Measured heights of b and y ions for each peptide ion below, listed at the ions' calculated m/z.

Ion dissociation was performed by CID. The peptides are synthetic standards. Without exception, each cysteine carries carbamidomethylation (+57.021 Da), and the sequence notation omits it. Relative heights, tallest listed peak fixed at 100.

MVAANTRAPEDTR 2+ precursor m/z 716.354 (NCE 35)
276.167(52) (y2)
391.194(2) (y3)
617.289(4) (y5)
688.326(4) (y6)
744.382(3) (b7)
815.419(3) (b8)
1041.515(5) (b10)
1059.518(1) (y9)
1156.542(100) (b11)
1257.589(1) (b12)

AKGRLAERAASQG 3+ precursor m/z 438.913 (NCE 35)
129.084(21) (b3++)
200.139(14) (b2)
299.195(4) (b6++)
363.716(4) (b7++)
433.204(7) (y5)
477.286(7) (b9++)
512.804(82) (b10++)
556.320(68) (b11++)
558.299(100) (y11++)
597.383(4) (b6)
620.349(61) (b12++)
622.347(4) (y12++)

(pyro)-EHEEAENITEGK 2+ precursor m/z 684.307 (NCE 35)
204.134(12) (y2)
249.098(52) (b2)
331.179(1) (y6++)
333.177(12) (y3)
354.135(4) (b6++)
378.141(47) (b3)
434.225(64) (y4)
467.699(1) (b8++)
507.183(77) (b4)
518.223(2) (b9++)
547.309(22) (y5)
560.262(6) (y10++)
578.221(65) (b5)
611.255(5) (b11++)
628.791(3) (y11++)
661.352(66) (y6)
707.263(40) (b6)
790.394(74) (y7)
821.306(49) (b7)
861.431(100) (y8)
934.390(69) (b8)
990.474(62) (y9)
1035.438(6) (b9)
1119.516(60) (y10)
1164.480(19) (b10)
1221.502(7) (b11)

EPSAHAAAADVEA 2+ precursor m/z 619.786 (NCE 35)
219.098(12) (y2)
318.166(6) (y3)
433.193(11) (y4)
461.207(3) (b10++)
504.230(11) (y5)
506.738(2) (y11++)
510.741(22) (b11++)
522.231(2) (b5)
555.265(10) (y12++)
575.267(100) (y6)
593.268(3) (b6)
646.304(23) (y7)
664.305(4) (b7)
717.341(29) (y8)
735.342(7) (b8)
806.379(13) (b9)
921.406(10) (b10)
1020.474(29) (b11)

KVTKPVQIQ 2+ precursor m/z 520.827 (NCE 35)
228.171(12) (b2)
229.160(3) (b4++)
260.160(5) (y2)
327.221(3) (b6++)
329.218(15) (b3)
356.721(7) (y6++)
388.219(8) (y3)
407.245(10) (y7++)
447.792(17) (b8++)
456.779(18) (y8++)
457.313(10) (b4)
487.287(3) (y4)
554.366(3) (b5)
584.340(2) (y5)
653.434(8) (b6)
712.435(70) (y6)
781.493(5) (b7)
813.483(100) (y7)
894.577(27) (b8)
912.551(57) (y8)

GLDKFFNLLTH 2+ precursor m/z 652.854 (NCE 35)
257.124(31) (y2)
370.208(19) (y3)
414.235(12) (b4)
468.253(2) (b8++)
483.293(12) (y4)
510.287(29) (y8++)
561.303(43) (b5)
567.801(36) (y9++)
575.319(29) (b10++)
597.336(31) (y5)
624.343(67) (y10++)
708.372(19) (b6)
744.404(62) (y6)
822.414(10) (b7)
891.472(100) (y7)
935.499(26) (b8)
1019.567(5) (y8)
1048.583(48) (b9)
1134.594(7) (y9)
1149.630(55) (b10)

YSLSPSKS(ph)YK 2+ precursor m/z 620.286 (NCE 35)
251.103(23) (b2)
310.176(42) (y2)
346.654(50) (y5++)
364.187(12) (b3)
382.203(5) (b7++)
395.181(11) (y6++)
438.697(8) (y7++)
451.219(42) (b4)
477.174(15) (y3)
495.239(59) (y8++)
538.755(29) (y9++)
547.234(24) (b9++)
605.269(23) (y4)
635.304(4) (b6)
692.302(23) (y5)
763.398(100) (b7)
789.354(81) (y6)
876.386(46) (y7)
930.397(19) (b8)
989.470(12) (y8)
1076.502(2) (y9)
1093.460(7) (b9)

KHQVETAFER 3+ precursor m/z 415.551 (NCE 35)
175.119(8) (y1)
197.614(1) (b3++)
226.119(10) (y3++)
247.148(8) (b4++)
261.637(9) (y4++)
266.161(9) (b2)
304.162(27) (y2)
311.669(49) (b5++)
362.193(29) (b6++)
376.682(6) (y6++)
394.220(9) (b3)
397.711(67) (b7++)
451.230(100) (y3)
471.246(6) (b8++)
490.246(3) (y8++)
493.288(9) (b4)
522.267(52) (y4)
535.767(6) (b9++)
558.775(6) (y9++)
622.331(13) (b5)
623.315(73) (y5)
723.378(5) (b6)
752.357(10) (y6)
794.416(3) (b7)